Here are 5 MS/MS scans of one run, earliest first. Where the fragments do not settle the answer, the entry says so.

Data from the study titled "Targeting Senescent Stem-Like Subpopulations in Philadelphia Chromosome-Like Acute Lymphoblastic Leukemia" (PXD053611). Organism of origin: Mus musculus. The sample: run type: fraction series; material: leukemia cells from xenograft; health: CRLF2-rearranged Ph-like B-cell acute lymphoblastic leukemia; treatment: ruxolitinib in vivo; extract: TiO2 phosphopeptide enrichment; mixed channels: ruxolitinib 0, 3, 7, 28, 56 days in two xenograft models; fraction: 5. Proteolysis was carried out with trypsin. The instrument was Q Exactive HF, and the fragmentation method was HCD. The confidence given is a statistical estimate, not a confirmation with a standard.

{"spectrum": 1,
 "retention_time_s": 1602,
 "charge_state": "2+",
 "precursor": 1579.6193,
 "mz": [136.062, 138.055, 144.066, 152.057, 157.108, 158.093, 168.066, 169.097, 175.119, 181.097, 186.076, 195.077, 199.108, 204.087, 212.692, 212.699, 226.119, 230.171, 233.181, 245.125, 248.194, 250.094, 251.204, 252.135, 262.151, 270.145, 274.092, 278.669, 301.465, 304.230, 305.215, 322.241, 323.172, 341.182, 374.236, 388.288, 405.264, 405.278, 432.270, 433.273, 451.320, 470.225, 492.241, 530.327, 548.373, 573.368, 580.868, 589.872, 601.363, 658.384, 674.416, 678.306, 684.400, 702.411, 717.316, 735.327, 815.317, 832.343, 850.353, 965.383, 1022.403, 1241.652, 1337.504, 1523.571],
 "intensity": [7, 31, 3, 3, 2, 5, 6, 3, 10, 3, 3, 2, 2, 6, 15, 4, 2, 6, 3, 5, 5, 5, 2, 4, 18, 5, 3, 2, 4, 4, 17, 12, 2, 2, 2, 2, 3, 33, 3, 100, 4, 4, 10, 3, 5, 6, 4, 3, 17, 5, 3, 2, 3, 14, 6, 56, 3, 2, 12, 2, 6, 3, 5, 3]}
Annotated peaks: y1 +R (175.12), y2 +S (262.15), y4 +TE (492.24), y6 +GE (678.31), y7 +G (735.33), y8 +D (850.35), y9 +D (965.38), y10 +G (1022.40), y13 +GEE (1337.50), y15 +GE (1523.57), b1 +[TMTpro]-Q (433.27), b2 +P (530.33), b3 +A (601.36), b4 +T (702.41), y1-H2O (157.11), y1-NH3 (158.09), y2-NH3 (245.13), y7-H2O (717.32), y8-H2O (832.34), b4-H2O (684.40), a1 (405.28), a3 (573.37), a4 (674.42), internal PA (169.10), internal TP-H2O (181.10), internal TP (199.11), internal PAT-H2O (252.14), internal PAT (270.15), tag ion (305.22)
Proposed peptide: [TMTpro]-QPATPT[Phospho]AAES[Phospho]SEGEGEEGDDGGETESR at M+1 (confidence 35%); [TMTpro]-QPATPT[Phospho]AAESS[Phospho]EGEGEEGDDGGETESR at M+1 (confidence 30%); [TMTpro]-QPATPTAAES[Phospho]S[Phospho]EGEGEEGDDGGETESR at M+1 (confidence 25%)
Observed mass: 3157.224 Da (M+1 peak)

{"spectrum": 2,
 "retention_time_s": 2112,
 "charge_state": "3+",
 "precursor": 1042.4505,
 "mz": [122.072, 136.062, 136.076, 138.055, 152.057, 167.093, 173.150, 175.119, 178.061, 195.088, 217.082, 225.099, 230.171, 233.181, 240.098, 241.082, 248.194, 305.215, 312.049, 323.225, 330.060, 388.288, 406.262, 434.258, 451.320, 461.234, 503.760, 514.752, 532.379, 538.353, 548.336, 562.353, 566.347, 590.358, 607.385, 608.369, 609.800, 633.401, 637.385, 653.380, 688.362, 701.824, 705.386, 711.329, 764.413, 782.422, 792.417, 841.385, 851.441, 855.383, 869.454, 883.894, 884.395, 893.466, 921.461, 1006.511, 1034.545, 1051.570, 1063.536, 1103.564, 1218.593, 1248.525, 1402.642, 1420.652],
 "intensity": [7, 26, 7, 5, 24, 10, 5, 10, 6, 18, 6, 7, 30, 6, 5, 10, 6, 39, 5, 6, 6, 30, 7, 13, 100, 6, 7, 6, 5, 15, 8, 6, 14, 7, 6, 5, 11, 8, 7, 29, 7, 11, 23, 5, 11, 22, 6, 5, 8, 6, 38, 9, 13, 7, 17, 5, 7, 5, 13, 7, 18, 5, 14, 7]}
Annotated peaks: y1 +K[TMTpro] (451.32), y2 +D (566.35), y3 +S (653.38), y4 +E (782.42), y5 +S (869.45), y6 +H (1006.51), y6²⁺ (503.76), y7 +G (1063.54), b1 +[TMTpro]-E (434.26), b2 +R (590.36), b3 +D (705.39), b4 +S (792.42), b5 +E (921.46), b5²⁺ (461.23), b6 +L (1034.55), y2-H2O (548.34), y4-H2O (764.41), y5-H2O (851.44), b3-NH3 (688.36), b7-H3PO4 (1103.56), b8-H3PO4 (1218.59), b8-H3PO4²⁺ (609.80), b10-H3PO4 (1420.65), a1 (406.26), a5 (893.47), internal GH-CO (167.09), internal GH (195.09), internal SE (217.08), internal HS (225.10), imm Y (136.08), tag ion (305.22)
Proposed peptide: [TMTpro]-ERDSELS[Phospho]DSDS[Phospho]GYGVGHSESDK[TMTpro] at M+1 (confidence 50%); [TMTpro]-ERDSELS[Phospho]DSDSGY[Phospho]GVGHSESDK[TMTpro] at M+1 (confidence 35%); [TMTpro]-ERDSELS[Phospho]DS[Phospho]DSGYGVGHSESDK[TMTpro] at M+1 (confidence 5%)
Observed mass: 3124.330 Da (M+1 peak)

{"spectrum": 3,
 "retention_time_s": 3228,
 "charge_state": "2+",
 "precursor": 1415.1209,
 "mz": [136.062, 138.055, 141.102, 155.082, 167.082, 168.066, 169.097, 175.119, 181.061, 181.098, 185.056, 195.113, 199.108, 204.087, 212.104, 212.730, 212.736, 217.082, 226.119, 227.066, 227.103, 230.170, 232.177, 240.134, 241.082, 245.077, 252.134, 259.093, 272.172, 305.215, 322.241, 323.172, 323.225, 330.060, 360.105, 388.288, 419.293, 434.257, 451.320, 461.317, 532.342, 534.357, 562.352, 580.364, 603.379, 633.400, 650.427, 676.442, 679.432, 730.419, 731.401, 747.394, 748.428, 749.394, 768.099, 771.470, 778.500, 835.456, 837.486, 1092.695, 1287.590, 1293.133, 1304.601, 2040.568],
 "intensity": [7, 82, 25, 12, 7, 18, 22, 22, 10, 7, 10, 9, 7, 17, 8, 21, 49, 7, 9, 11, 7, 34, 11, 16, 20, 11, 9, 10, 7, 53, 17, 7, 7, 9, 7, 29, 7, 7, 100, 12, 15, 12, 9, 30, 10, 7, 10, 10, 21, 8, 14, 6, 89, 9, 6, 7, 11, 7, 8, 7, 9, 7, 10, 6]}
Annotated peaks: y1 +K[TMTpro] (451.32), y2 +E (580.36), y3 +V (679.43), y4 +V (778.50), b1 +[TMTpro]-R (461.32), b3 +TA (633.40), b4 +D (748.43), b5 +S (835.46), y2-H2O (562.35), b4-H2O (730.42), b4-NH3 (731.40), tag ion (305.22)
Proposed peptide: [TMTpro]-RTADSS[Phospho]S[Phospho]SEDEEEYVVEK[TMTpro] at M+1 (confidence 20%); [TMTpro]-RTADSS[Phospho]SS[Phospho]EDEEEYVVEK[TMTpro] at M+1 (confidence 20%); [TMTpro]-RTADSSS[Phospho]S[Phospho]EDEEEYVVEK[TMTpro] at M+1 (confidence 15%); [TMTpro]-RTADSS[Phospho]SSEDEEEY[Phospho]VVEK[TMTpro] at M+1 (confidence 15%)
Observed mass: 2828.227 Da (M+1 peak)

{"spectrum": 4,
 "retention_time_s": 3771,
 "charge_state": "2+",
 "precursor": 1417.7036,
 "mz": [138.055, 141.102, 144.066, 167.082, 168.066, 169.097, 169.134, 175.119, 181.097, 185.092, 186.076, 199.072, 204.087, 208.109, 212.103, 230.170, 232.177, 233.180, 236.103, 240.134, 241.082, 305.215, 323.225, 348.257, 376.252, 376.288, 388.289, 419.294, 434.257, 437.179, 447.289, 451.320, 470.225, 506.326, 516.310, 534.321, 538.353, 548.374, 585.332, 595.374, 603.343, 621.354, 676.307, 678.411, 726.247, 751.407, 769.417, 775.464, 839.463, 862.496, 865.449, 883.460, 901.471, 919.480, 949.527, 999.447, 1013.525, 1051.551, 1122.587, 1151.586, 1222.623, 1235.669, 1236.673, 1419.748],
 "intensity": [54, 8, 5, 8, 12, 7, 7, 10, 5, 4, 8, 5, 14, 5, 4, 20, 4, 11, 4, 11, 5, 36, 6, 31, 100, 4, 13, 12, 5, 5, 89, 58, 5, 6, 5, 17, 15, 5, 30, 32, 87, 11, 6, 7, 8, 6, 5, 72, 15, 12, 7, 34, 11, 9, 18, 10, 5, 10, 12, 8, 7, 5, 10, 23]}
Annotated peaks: y1 +K[TMTpro] (451.32), y2 +S (538.35), y3 +G (595.37), y5 +PM[Oxidation] (839.46), y7 +SS (1013.53), b1 +[TMTpro]-A (376.25), b2 +A (447.29), b3 +S (534.32), b4 +S (621.35), b7 +PSN (919.48), y4-CH4SO (678.41), y5-CH4SO (775.46), y6-CH4SO (862.50), y7-CH4SO (949.53), b3-H2O (516.31), b4-H2O (603.34), b7-H2O (901.47), a1 (348.26), a2 (419.29), a3 (506.33), internal PA-CO (141.10), internal SP-H2O (167.08), internal PA (169.10), internal SP (185.09), internal NP (212.10), internal PAA (240.13), tag ion (305.22)
Proposed peptide: [TMTpro]-AASSPSNPAALPVAS[Phospho]DSSPM[Oxidation]GSK[TMTpro] at M+1 (confidence 55%); [TMTpro]-AASSPS[Phospho]NPAALPVASDSSPM[Oxidation]GSK[TMTpro] at M+1 (confidence 20%); [TMTpro]-AASSPSNPAALPVASDSS[Phospho]PM[Oxidation]GSK[TMTpro] at M+1 (confidence 5%); [TMTpro]-AASS[Phospho]PSNPAALPVASDSSPM[Oxidation]GSK[TMTpro] at M+1 (confidence 5%)
Observed mass: 2833.393 Da (M+1 peak)

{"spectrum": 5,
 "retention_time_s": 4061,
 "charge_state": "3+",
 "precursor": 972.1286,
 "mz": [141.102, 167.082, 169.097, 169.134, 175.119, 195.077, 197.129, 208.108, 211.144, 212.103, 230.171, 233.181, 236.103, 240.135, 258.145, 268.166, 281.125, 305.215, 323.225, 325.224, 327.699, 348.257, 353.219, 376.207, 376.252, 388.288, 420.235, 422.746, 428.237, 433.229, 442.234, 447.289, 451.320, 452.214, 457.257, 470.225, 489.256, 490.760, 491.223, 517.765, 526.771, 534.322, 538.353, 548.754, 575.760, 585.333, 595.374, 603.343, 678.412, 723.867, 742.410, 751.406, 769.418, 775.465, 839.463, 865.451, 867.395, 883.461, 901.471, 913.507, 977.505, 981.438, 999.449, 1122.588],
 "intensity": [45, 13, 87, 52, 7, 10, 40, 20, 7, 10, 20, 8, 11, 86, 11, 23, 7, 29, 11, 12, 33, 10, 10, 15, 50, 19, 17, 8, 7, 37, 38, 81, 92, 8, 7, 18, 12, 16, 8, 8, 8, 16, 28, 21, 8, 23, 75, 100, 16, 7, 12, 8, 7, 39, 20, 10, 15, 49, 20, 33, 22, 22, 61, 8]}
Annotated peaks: y1 +K[TMTpro] (451.32), y2 +S (538.35), y3 +G (595.37), y4 +M[Oxidation] (742.41), y5 +P (839.46), y5²⁺ (420.24), b1 +[TMTpro]-A (376.25), b2 +A (447.29), b3 +S (534.32), b7 (999.45), y4-CH4SO (678.41), y5-CH4SO (775.47), b4-H3PO4 (603.34), b6-H2O (867.40), b7-H3PO4 (901.47), b7-H2O (981.44), a1 (348.26), internal PAA (240.14), internal VAS (258.15), internal PVA (268.17), internal PAAL (353.22), internal PVASD (470.23), tag ion (305.22)
Proposed peptide: [TMTpro]-AASS[Phospho]PSNPAALPVASDSS[Phospho]PM[Oxidation]GSK[TMTpro] at M+1 (confidence 40%); [TMTpro]-AASS[Phospho]PSNPAALPVAS[Phospho]DSSPM[Oxidation]GSK[TMTpro] at M+1 (confidence 25%); [TMTpro]-AASS[Phospho]PSNPAALPVASDS[Phospho]SPM[Oxidation]GSK[TMTpro] at M+1 (confidence 25%)
Observed mass: 2913.364 Da (M+1 peak)